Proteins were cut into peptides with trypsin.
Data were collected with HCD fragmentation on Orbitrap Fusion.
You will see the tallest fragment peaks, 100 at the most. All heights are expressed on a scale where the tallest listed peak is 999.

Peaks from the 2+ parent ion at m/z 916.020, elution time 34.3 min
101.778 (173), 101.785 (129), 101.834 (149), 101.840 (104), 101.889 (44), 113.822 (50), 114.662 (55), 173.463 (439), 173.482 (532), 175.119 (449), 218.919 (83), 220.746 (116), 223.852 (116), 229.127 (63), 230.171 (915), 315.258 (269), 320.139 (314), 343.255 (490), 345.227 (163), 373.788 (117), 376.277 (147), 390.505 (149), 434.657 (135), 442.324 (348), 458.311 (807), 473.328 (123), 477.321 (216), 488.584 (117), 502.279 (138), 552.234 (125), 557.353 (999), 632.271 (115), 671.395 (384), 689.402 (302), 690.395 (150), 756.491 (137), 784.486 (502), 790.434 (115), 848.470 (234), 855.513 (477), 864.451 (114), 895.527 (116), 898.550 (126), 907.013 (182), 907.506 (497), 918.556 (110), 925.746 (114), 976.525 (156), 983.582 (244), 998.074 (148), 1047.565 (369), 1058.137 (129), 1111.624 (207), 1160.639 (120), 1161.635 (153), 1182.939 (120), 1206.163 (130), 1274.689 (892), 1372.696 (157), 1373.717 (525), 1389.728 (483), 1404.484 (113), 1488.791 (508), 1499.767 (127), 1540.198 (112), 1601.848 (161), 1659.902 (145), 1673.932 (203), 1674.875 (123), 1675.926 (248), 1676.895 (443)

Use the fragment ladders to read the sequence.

Taking the precursor at m/z 916.020 with its charge of 2+, we get a neutral mass of 1830.025 Da.

Here is the y series, read from the C-terminus and starting from water plus a proton (19.018):
y1 175.119: +156.101 = R
y3 345.227: +170.108 = a gap that could be A + V, or G + L/I
y4 458.311: +113.084 = L/I
y(n) 848.470: +390.159 = a stretch of undetermined residues
y(n) 976.525: +128.055 = Q
y(n) 1047.565: +71.040 = A
y(n) 1160.639: +113.074 = L/I
y(n) 1274.689: +114.050 = N
y(n) 1389.728: +115.039 = D
y(n) 1488.791: +99.063 = V
Taking the last y ion from MH+ leaves 342.24 = L/I with the terminal +229.16

b-ion ladder, read starting at the N-terminus, from a single proton (1.007):
b1 343.255: +342.248 = L/I with the terminal +229.16
b2 442.324: +99.069 = V
b3 557.353: +115.029 = D
b4 671.395: +114.042 = N
b5 784.486: +113.091 = L/I
b6 855.513: +71.027 = A
b7 983.582: +128.069 = Q
b8 1111.624: +128.042 = Q
b10 1373.717: +262.093 = a gap that could be D + F, or M + M

Putting the steps together: (+229.16)-LVDNLAQQ<gap 262.093>L<gap 170.108>R. This is not a full sequence. L stands for leucine or isoleucine, which have the same mass.

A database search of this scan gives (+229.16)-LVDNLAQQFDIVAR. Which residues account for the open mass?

262.093: FD, 262.095 by calculation
170.108: VA, 170.106 by calculation
Whole peptide: calculated 1830.020 Da, measured 1830.025.

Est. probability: 0.99
Matched peaks: 557.353 = b3, 230.171 = tag ion, 1274.689 = y11, 458.311 = y4, 1373.717 = b10, 1488.791 = y13, 784.486 = b5, 907.506 = p-NH3++, 343.255 = b1, 1389.728 = y12, 855.513 = b6, 175.119 = y1, 671.395 = b4, 1047.565 = y9, 442.324 = b2, 315.258 = a1, 983.582 = b7, 848.470 = y7, 1111.624 = b8, 907.013 = p-H2O++, 345.227 = y3, 1372.696 = y12-NH3, 976.525 = y8, 1161.635 = y10 13C, 1160.639 = y10, 229.127 = y2-NH3